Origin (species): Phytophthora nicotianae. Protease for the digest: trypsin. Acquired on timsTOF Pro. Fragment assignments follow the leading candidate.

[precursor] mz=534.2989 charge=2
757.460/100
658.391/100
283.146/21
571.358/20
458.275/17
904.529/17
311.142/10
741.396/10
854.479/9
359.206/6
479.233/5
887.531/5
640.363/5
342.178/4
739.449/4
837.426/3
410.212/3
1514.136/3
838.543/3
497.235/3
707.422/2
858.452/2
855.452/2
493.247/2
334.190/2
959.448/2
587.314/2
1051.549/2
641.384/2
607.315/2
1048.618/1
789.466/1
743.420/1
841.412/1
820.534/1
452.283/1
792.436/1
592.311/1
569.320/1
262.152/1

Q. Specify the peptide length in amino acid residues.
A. It contains 9 residues.

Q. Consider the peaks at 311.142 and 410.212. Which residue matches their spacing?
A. A gap of 99.070 fits valine (V), residue mass 99.068.

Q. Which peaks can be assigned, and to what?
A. y2 +SR = 262.152 | y3 +P = 359.206 | y4 +V = 458.275 | y5 +I = 571.358 | y6 +S = 658.391 | y7 +V = 757.460 | y8 +F = 904.529 | b2 +YF = 311.142 | b3 +V = 410.212 | y3-NH3 = 342.178 | y7-H2O = 739.449 | b4-H2O = 479.233 | b5-H2O = 592.311 | a2 = 283.146

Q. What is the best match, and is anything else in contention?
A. YFVSIVPSR, probability 0.99